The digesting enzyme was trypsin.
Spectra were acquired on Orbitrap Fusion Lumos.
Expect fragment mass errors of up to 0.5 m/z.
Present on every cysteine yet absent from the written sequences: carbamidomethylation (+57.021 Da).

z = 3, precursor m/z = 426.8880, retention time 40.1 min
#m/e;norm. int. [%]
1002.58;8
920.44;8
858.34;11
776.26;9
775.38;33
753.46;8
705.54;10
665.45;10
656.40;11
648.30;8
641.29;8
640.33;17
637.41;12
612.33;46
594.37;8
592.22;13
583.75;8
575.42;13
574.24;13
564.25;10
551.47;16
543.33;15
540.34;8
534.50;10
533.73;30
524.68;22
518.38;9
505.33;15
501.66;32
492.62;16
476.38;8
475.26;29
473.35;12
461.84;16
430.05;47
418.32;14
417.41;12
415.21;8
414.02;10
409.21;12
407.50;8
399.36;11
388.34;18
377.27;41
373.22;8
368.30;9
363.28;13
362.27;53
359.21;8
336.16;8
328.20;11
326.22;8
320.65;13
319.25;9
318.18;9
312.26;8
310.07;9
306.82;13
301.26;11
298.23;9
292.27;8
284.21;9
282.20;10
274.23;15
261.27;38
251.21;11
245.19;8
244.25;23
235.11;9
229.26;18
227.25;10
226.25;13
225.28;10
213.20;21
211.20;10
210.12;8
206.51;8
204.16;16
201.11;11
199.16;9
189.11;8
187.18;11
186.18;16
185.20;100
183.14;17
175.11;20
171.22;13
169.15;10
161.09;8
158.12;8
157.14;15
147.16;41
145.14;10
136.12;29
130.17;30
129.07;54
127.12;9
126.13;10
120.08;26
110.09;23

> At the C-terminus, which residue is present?
Lysine, symbol K.

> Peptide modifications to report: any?
Yes - oxidation on M5.

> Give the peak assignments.
| m/z | ion |
|---|---|
| 147.16 | y1 +K |
| 204.16 | y2 +G |
| 261.27 | y3 +G |
| 362.27 | y4 +T |
| 475.26 | y5 +L |
| 612.33 | y6 +H |
| 306.82 | y6 2+ |
| 775.38 | y7 +Y |
| 388.34 | y7 2+ |
| 461.84 | y8 2+ +M(+15.99) |
| 505.33 | y9 2+ +S |
| 533.73 | y10 2+ +G |
| 213.20 | b2 +IV |
| 129.07 | y1-H2O |
| 594.37 | y6-H2O |
| 185.20 | a2 |
| 110.09 | H immonium |
| 136.12 | Y immonium |
| 363.28 | y4 iso1 |
| 476.38 | y5 iso1 |
| 776.26 | y7 iso1 |

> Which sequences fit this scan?
1. IVGSM(+15.99)YHLTGGK - 0.99